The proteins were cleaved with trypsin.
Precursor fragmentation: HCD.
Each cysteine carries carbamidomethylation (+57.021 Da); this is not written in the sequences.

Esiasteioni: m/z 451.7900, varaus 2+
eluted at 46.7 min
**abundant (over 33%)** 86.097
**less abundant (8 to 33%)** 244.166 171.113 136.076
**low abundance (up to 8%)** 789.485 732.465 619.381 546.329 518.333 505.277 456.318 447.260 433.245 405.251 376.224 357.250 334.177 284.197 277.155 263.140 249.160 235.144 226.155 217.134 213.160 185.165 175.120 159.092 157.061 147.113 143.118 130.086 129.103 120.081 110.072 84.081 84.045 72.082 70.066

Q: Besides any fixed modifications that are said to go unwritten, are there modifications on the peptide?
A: None.

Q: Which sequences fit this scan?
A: {"LGLYVLPK": "99%"}

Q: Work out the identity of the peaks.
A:
| m/z | ion |
|---|---|
| 70.066 | imm P |
| 72.082 | imm V |
| 84.081 | imm K-NH3 |
| 86.097 | imm L/I |
| 129.103 | y1-H2O |
| 130.086 | y1-NH3 |
| 136.076 | imm Y |
| 143.118 | a2 |
| 147.113 | y1 |
| 171.113 | b2 |
| 185.165 | internal VL-CO |
| 213.160 | internal VL |
| 226.155 | y2-H2O |
| 235.144 | internal YV-CO |
| 244.166 | y2 |
| 249.160 | internal LY-CO |
| 263.140 | internal YV |
| 277.155 | internal LY |
| 284.197 | b3 |
| 334.177 | internal GLY |
| 357.250 | y3 |
| 376.224 | internal LYV |
| 433.245 | internal GLYV |
| 447.260 | b4 |
| 456.318 | y4 |
| 518.333 | a5 |
| 546.329 | b5 |
| 619.381 | y5 |
| 732.465 | y6 |
| 789.485 | y7 |

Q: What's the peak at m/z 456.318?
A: The signal at m/z 456.318 corresponds to y4, namely the last 4 residues (VLPK), charge 1+.

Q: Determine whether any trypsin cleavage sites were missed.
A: None present.

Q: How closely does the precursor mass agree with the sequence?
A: The calculated m/z comes out at 451.7891, for an error of +1.9 ppm.